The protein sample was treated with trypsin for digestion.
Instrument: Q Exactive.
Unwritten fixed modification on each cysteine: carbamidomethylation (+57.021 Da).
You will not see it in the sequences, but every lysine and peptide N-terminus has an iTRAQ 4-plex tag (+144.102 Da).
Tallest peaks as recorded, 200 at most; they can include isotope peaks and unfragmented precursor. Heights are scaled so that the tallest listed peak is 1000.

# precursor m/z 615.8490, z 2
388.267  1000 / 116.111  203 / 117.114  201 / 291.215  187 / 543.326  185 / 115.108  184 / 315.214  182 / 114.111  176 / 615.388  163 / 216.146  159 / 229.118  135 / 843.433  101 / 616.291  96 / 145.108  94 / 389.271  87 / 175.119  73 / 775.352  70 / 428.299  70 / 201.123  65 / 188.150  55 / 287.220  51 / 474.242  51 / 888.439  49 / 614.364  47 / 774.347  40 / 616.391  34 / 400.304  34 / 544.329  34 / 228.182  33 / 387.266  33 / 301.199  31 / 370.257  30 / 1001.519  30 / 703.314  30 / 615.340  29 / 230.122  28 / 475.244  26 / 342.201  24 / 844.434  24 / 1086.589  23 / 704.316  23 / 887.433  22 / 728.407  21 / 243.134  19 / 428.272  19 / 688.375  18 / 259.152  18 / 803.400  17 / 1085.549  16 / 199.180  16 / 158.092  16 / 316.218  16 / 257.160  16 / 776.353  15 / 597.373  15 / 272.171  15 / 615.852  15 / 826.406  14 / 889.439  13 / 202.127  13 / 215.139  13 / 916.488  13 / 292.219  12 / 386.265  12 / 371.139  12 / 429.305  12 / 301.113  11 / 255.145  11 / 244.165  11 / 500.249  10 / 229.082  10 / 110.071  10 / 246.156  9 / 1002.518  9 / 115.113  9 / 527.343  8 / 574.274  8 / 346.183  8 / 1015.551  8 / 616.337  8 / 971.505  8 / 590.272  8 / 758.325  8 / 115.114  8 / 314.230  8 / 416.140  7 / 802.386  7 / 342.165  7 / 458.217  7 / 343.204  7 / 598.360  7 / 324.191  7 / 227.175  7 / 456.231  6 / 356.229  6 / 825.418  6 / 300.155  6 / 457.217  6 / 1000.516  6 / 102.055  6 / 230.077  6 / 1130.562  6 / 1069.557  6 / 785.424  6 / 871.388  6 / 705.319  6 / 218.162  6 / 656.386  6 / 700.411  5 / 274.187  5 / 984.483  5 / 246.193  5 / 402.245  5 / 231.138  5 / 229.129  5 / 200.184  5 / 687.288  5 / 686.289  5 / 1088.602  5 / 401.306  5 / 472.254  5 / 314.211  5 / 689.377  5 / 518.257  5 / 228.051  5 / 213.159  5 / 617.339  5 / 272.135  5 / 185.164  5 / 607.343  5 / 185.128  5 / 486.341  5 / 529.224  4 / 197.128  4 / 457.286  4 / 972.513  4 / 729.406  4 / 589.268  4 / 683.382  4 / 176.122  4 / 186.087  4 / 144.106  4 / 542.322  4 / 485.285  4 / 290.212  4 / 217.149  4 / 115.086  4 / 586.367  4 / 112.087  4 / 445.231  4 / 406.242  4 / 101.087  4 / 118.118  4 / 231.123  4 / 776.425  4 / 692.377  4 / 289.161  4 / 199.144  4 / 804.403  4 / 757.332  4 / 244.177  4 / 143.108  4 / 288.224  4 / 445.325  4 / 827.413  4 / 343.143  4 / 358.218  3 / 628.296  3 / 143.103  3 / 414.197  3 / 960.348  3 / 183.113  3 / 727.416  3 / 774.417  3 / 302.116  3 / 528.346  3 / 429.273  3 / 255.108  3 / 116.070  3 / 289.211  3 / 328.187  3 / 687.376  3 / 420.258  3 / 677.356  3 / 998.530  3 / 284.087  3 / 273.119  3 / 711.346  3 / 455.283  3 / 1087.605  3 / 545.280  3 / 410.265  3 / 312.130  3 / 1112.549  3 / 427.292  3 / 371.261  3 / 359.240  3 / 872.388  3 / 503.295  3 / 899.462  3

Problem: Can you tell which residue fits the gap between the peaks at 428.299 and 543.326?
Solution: Spacing 115.027 -> aspartate (D), residue mass 115.027.

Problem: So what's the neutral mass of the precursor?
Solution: 1229.683 Da; that is (m/z − 1.00728) times 2.

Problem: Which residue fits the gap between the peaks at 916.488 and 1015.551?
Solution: Gap of 99.063 observed, consistent with residue mass 99.068 for valine (V).

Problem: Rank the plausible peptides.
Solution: AVLDANDPK
Certainty: 99%

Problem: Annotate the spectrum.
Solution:
114.111  reporter ion
115.108  reporter ion
115.113  reporter ion
115.114  reporter ion
116.111  reporter ion
117.114  reporter ion
118.118  reporter ion isotope
145.108  intact tag
158.092  internal AN-CO
185.164  internal VL-CO
186.087  internal AN
188.150  a1
201.123  internal LD-CO
202.127  internal LD-CO isotope
213.159  internal VL
216.146  b1
217.149  b1 isotope
229.118  internal LD
230.077  internal ND
230.122  internal LD isotope
231.123  internal LD 2nd isotope
274.187  y1-NH3
287.220  a2
288.224  a2 isotope
291.215  y1
292.219  y1 isotope
300.155  internal LDA
301.113  internal DAN
302.116  internal DAN isotope
315.214  b2
316.218  b2 isotope
328.187  internal VLD
370.257  y2-H2O
371.261  y2-H2O isotope
388.267  y2
389.271  y2 isotope
400.304  a3
401.306  a3 isotope
414.197  internal LDAN
416.140  internal DAND
428.299  b3
429.305  b3 isotope
485.285  y3-H2O
503.295  y3
543.326  b4
544.329  b4 isotope
607.343  precursor-NH3++
615.852  precursor++
688.375  y5
689.377  y5 isotope
700.411  a6
728.407  b6
729.406  b6 isotope
803.400  y6
804.403  y6 isotope
825.418  b7-H2O
826.406  b7-NH3
827.413  b7-NH3 isotope
843.433  b7
844.434  b7 isotope
899.462  y7-NH3
916.488  y7
998.530  y8-NH3
1015.551  y8

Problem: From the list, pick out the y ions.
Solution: y1, y2, y3, y5, y6, y7 and y8.

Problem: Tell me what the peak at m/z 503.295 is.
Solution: Ion: y3. m/z: 503.295. Corresponds to the last 3 residues (DPK), charge 1+.

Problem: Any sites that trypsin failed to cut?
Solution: There are none.

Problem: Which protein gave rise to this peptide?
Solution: Sterol-4-alpha-carboxylate 3-dehydrogenase, decarboxylating (Nsdhl, Q9R1J0), residues 171 to 179.